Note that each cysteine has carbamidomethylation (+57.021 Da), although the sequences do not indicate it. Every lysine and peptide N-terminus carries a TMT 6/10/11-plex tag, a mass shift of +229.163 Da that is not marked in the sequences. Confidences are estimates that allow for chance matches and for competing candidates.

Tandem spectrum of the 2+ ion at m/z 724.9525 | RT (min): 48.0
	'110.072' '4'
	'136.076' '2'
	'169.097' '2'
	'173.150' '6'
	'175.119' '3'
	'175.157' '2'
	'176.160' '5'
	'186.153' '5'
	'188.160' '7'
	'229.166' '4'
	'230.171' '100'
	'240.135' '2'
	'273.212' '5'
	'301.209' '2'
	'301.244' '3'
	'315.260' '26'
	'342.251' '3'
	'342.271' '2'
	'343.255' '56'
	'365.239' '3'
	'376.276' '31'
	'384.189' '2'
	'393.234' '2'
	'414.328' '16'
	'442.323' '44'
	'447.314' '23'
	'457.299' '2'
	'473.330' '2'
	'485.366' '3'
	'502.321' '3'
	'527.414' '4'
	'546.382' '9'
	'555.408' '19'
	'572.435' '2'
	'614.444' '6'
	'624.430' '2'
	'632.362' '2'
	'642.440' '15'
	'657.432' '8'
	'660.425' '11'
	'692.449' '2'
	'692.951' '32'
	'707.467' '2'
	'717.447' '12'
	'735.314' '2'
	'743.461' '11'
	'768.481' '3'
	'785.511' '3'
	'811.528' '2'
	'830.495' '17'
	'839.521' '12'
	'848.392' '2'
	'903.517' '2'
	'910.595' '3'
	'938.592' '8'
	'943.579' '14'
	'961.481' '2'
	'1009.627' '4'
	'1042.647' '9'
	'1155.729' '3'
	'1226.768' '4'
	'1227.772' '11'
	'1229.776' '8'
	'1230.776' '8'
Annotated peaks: 376.28 = y_1; 447.31 = y_2; 546.38 = y_3; 660.43 = y_4; 343.26 = b_1; 442.32 = b_2; 555.41 = b_3; 642.44 = b_4; 903.52 = b_6; 743.46 = y_5-64; 830.50 = y_6-64; 943.58 = y_7-64; 1042.65 = y_8-64; 624.43 = b_4-18; 839.52 = b_6-64; 938.59 = b_7-64; 1009.63 = b_8-64; 315.26 = a_1; 414.33 = a_2; 527.41 = a_3; 614.44 = a_4; 692.95 = p-64^2+; 230.17 = cleaved tag
Candidate peptides:
- LVLSM(ox)NVAK 0.99
Modified residues: oxidation on M5
Formula: C59[13C]8H119N13[15N]2O17S
Explained intensity: 76%
Bond coverage: 8 of 8
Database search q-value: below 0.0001
Source protein: Nebulin (Neb, A0A571BF58)
Location: 2326-2334
Taxon: Mus musculus
Observed mass: 1447.890 Da
Order not shown by the fragments: none

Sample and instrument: The biological material was derived from Mus musculus. Experimental condition: material: skeletal muscle. Proteins were cut into peptides with trypsin. MS/MS acquired on Q Exactive HF.